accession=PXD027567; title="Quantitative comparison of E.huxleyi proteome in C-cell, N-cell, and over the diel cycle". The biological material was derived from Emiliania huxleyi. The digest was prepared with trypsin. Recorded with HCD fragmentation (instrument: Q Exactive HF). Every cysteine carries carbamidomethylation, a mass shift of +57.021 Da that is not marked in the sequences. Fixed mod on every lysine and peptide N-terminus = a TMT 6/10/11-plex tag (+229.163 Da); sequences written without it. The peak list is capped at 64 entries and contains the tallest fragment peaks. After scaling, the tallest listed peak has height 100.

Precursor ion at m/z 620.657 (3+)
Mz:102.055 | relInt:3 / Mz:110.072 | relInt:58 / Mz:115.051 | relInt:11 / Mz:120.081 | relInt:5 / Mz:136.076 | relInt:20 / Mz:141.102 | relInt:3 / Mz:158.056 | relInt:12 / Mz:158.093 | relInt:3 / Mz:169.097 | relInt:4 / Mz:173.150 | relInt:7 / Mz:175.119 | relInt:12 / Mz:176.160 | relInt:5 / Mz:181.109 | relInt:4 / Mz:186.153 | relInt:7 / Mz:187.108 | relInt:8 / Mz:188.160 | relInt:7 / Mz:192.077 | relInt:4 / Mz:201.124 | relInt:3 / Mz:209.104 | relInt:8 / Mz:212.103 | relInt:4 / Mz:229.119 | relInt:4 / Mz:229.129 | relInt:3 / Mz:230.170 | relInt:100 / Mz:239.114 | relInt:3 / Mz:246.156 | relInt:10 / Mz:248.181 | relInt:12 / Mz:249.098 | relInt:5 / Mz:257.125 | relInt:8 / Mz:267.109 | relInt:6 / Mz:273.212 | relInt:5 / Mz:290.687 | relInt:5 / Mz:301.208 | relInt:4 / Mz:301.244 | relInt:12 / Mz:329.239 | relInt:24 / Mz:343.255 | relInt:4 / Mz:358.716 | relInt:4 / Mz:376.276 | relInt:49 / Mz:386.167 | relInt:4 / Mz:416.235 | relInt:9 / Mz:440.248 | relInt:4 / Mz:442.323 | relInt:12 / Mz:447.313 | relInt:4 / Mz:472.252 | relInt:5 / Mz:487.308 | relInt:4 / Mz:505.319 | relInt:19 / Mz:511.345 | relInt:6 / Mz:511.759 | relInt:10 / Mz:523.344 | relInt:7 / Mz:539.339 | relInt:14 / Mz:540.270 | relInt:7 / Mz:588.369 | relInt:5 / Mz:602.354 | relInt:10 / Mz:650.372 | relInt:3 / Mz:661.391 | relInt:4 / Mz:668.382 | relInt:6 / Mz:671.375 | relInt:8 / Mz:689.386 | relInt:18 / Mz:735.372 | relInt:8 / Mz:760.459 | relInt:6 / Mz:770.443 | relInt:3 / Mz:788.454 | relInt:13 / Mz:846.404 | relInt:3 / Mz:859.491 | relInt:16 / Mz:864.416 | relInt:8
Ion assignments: intact tag at 230.170; immonium H at 110.072; y(1) at 376.276; b(1) at 329.239; y(2) at 505.319; b(4) at 689.386; b(6) at 859.491; b(5) at 788.454; a(1) at 301.244; b(2) at 442.323; b(3) at 602.354; y(5) at 864.416; b(4)-H2O at 671.375; y(4) at 735.372; int(SV) at 187.108; int(AH) at 209.104; int(HE) at 267.109; a(5) at 760.459; int(HE-H2O) at 249.098; int(AH-CO) at 181.109; a(4) at 661.391; int(SV-H2O) at 169.097; y(2)-H2O at 487.308; b(5)-H2O at 770.443; int(HE-CO) at 239.114; y(5)-H2O at 846.404; immonium E at 102.055
Interpretation: VLCSVAHEDDEK
Assignment confidence: secure, 99%
Other possibilities: none
Mods: only the fixed ones | Formula: C73[13C]8H132N18[15N]2O27S | Backbone bonds with an ion: 10 of 11 | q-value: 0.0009 | Observed mass: 1858.949 Da